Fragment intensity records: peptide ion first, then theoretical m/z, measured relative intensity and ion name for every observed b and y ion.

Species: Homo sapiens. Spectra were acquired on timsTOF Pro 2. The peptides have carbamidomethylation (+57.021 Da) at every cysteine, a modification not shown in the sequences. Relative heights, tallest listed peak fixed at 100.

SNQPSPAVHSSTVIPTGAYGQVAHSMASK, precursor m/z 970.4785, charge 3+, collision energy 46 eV
[
305.182;57 y3
330.141;38 b3
436.222;61 y4
508.253;95 y10(2+)
523.254;41 y5
589.785;77 y11(2+)
597.281;34 b12(2+)
646.815;100 b13(2+)
653.814;80 y13(2+)
660.313;35 y6
703.357;51 b14(2+)
704.338;51 y14(2+)
731.350;66 y7
751.884;97 b15(2+)
752.864;91 y15(2+)
809.406;61 y16(2+)
830.419;38 y8
866.437;27 b18(2+)
918.443;35 b9
958.477;45 y9
1015.499;50 y10
1065.026;48 y21(2+)
1178.562;21 y11
1193.555;29 b12
1194.091;57 b24(2+)
1198.605;46 y24(2+)
1249.599;28 y12
1290.647;48 y26(2+)
1292.623;7 b13
1405.707;14 b14
1504.721;45 y15
]

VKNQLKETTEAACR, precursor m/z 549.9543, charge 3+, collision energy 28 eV
[
406.187;49 y3
420.751;60 b7(2+)
470.272;56 b4
477.224;63 y4
521.798;49 b9(2+)
533.253;48 y9(2+)
583.356;43 b5
586.320;54 b10(2+)
606.266;45 y5
653.825;100 y11(2+)
707.314;68 y6
710.846;79 y12(2+)
711.451;34 b6
774.894;54 y13(2+)
808.362;35 y7
840.494;22 b7
937.404;40 y8
941.541;38 b8
1065.499;44 y9
1178.583;34 y10
]

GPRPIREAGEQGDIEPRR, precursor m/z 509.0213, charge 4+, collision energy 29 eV
[
214.640;57 y3(2+)
311.183;47 b3
335.703;100 y5(2+)
428.273;66 y3
485.757;39 y8(2+)
521.319;53 b5
532.286;40 b10(2+)
550.278;35 y9(2+)
578.789;48 y10(2+)
614.307;59 y11(2+)
678.829;51 y12(2+)
682.339;76 b13(2+)
738.881;44 b14(2+)
803.403;59 b15(2+)
842.448;32 y7
851.929;30 b16(2+)
]

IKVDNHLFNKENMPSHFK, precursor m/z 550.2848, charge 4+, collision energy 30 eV
[
294.181;60 y2
354.195;98 b6(2+)
456.282;51 b4
518.272;7 y4
559.277;56 y9(2+)
615.325;61 y5
616.298;92 y10(2+)
669.862;15 b11(2+)
689.832;100 y11(2+)
707.383;69 b6
746.365;31 y6
746.374;51 y12(2+)
792.404;91 b13(2+)
860.408;64 y7
871.925;67 y14(2+)
884.446;51 b15(2+)
989.451;85 y8
]

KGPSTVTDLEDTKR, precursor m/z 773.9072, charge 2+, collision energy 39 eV
[
519.289;60 y4
570.325;88 b6
761.415;64 y6
786.399;100 b8
876.442;33 y7
977.490;38 y8
1028.526;11 b10
1076.558;53 y9
1143.553;79 b11
]

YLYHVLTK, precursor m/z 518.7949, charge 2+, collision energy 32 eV
[
277.155;67 b2
361.245;78 y3
460.313;44 y4
577.277;68 b4
597.372;61 y5
676.345;69 b5
760.435;100 y6
789.429;48 b6
873.519;66 y7
890.477;47 b7
]

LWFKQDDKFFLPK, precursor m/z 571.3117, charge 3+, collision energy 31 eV
[
244.166;92 y2
300.171;40 b2
357.250;46 y3
447.239;34 b3
447.758;100 y7(2+)
633.348;48 y10(2+)
651.386;27 y5
678.343;58 b10(2+)
703.393;26 b5
706.882;38 y11(2+)
734.885;48 b11(2+)
799.922;62 y12(2+)
818.420;31 b6
933.446;16 b7
1009.535;22 y8
1137.594;41 y9
1208.610;13 b9
1355.678;29 b10
]

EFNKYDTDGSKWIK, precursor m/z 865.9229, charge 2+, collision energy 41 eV
[
277.118;67 b2
446.276;100 y3
682.320;61 b5
898.394;66 b7
934.499;58 y8
1013.421;82 b8
1049.526;82 y9
1212.589;52 y10
1285.570;50 b11
1584.733;66 b13
]

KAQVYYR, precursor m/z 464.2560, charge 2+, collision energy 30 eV
[
501.246;100 y3
590.330;82 b5
600.314;49 y4
728.373;82 y5
753.393;43 b6
799.410;60 y6
]